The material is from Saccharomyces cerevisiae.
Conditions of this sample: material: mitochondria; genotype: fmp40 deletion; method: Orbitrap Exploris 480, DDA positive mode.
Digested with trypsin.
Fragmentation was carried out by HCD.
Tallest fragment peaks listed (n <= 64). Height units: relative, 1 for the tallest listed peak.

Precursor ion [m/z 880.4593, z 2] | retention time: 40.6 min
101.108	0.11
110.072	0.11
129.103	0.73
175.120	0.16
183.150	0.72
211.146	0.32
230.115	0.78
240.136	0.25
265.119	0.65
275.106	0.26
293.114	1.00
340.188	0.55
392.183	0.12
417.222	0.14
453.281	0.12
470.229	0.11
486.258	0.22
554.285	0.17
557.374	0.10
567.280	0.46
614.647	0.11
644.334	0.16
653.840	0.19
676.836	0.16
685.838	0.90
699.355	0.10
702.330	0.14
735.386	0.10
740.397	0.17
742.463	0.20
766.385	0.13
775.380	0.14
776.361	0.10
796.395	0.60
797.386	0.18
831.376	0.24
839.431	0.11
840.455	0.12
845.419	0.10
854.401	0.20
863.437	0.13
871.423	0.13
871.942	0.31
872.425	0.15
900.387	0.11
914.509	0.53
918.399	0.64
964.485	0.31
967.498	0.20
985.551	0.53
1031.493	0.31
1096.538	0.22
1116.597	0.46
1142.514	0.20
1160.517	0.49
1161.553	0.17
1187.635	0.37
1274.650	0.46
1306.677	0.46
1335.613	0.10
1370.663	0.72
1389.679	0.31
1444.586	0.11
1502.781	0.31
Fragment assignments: 101.108 [a1] | 175.120 [y1] | 240.136 [b2-18] | 486.258 [b4] | 557.374 [y5] | 644.334 [b6] | 742.463 [y7] | 775.380 [b7] | 840.455 [y8-17] | 871.942 [precursor-17^2] | 914.509 [y9] | 985.551 [y10] | 1116.597 [y11] | 1187.635 [y12] | 1274.650 [y13] | 1389.679 [y14] | 1502.781 [y15]
Peptide: KELDSAMAGDNAGVLLR
Conf.: 99%
PTMs: none
Chemical formula: C73H126N22O26S
Monoisotopic mass: 1758.8934 Da
Error: +6.0 ppm
Backbone bonds with an ion: 10 of 16
From protein: Elongation factor Tu, mitochondrial (TUF1, P02992)
Protein's organism: Saccharomyces cerevisiae